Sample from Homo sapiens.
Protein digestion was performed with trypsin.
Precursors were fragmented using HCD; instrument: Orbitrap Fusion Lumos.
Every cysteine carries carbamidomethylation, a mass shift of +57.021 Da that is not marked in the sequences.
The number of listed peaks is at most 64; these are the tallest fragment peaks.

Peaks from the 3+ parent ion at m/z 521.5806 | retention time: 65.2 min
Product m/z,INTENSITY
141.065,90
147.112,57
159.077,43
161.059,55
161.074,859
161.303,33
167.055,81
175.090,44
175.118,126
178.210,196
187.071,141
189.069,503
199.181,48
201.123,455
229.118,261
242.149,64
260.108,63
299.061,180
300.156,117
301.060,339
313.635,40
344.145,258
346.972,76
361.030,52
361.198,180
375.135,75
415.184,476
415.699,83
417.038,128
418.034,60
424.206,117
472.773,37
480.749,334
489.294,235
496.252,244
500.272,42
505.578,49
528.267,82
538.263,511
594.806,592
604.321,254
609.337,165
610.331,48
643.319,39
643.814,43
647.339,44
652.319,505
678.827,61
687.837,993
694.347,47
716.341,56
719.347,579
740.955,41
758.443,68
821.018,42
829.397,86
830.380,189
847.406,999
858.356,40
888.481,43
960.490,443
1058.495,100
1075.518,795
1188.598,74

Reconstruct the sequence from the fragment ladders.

Precursor neutral mass is 1561.720 Da (m/z 521.5806, charge state 3+).

We read the y series from the C-terminus, starting from water plus a proton (19.018):
y1 175.118: +156.100 = R
y2 361.198: +186.080 = W
y3 489.294: +128.096 = K
y4 604.321: +115.027 = D
y5 719.347: +115.026 = D
y6 847.406: +128.059 = Q
y7 960.490: +113.084 = L/I
y8 1075.518: +115.028 = D
y9 1188.598: +113.080 = L/I
Intact peptide (MH+) less the final y ion: 374.13 = a stretch that the mass alone does not identify

b ladder, starting at 1.007 for a proton, read from the N-terminus:
b2 189.069: +188.062 = possibly G + M, or S + T (order not shown)
b3 260.108: +71.039 = A
b4 375.135: +115.027 = D

Reading, N- to C-terminus: [188.062 Da]ADLDLQDDKWR (unresolved stretches are given as masses). Mass does not tell L from I, so L stands for either.

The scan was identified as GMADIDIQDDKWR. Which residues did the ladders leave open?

GM weighs 188.062, for the gap of 188.062.
Peptide mass: 1561.719 Da (calculated).

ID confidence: 99%
Labelled peaks:
159.08  AD-CO internal
161.07  a2
175.12  y1
187.07  AD internal
189.07  b2
201.12  DI-CO internal
229.12  DI internal
242.15  IQ internal
260.11  b3
300.16  ADI internal
344.15  DID internal
361.20  y2
375.14  b4
415.18  ADID internal
424.21  y6++
480.75  y7++
489.29  y3
538.26  y8++
594.81  y9++
604.32  y4
643.32  y10-H2O++
652.32  y10++
678.83  y11-H2O++
687.84  y11++
719.35  y5
829.40  y6-H2O
830.38  y6-NH3
847.41  y6
960.49  y7
1058.50  y8-NH3
1075.52  y8
1188.60  y9